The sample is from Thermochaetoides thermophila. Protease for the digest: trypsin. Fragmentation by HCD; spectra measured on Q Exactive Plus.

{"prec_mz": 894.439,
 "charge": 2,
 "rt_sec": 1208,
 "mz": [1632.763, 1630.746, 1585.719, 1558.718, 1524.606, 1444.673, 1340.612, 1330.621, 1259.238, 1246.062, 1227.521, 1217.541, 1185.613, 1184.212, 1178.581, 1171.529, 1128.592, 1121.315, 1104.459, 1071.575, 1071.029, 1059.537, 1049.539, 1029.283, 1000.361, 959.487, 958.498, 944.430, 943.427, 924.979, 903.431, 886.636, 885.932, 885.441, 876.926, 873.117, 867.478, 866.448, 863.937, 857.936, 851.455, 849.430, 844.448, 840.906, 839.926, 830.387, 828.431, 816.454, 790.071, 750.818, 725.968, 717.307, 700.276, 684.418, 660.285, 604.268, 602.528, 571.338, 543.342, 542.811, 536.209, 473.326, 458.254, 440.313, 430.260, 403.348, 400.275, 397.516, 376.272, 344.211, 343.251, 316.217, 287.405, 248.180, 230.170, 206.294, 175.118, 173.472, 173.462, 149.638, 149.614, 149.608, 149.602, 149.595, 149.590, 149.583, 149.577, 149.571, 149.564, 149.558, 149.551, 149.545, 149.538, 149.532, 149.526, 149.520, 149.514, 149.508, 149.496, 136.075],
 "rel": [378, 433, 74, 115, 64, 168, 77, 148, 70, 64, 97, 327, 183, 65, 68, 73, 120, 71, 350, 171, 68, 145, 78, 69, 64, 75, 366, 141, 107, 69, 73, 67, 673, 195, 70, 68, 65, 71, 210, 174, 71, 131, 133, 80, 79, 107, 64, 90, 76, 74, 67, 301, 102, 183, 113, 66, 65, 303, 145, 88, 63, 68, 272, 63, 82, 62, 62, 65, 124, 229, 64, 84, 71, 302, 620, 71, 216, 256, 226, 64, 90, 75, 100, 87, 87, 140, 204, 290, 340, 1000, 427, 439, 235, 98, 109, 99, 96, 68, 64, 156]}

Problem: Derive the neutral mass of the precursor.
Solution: M = (m/z − 1.00728) × 2 = 1786.863 Da.

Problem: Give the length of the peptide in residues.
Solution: 14 residues.

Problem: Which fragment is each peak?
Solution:
175.12,y(1)
230.17,intact tag
316.22,a(1)
344.21,b(1)
430.26,a(2)
458.25,b(2)
543.34,a(3)
571.34,b(3)
660.29,y(6)
684.42,b(4)
700.28,y(7)-NH3
717.31,y(7)
816.45,a(5)
830.39,y(8)
844.45,b(5)
885.44,p-H2O^2
885.93,p-NH3^2
944.43,y(9)
958.50,b(6)
1071.58,b(7)
1104.46,y(10)
1128.59,b(8)
1185.61,b(9)
1217.54,y(11)
1330.62,y(12)
1444.67,y(13)

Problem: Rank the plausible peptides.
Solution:
1. [TMT6plex]-NNLLC[Carbamidomethyl]NIGGPNGC[Carbamidomethyl]R - 90%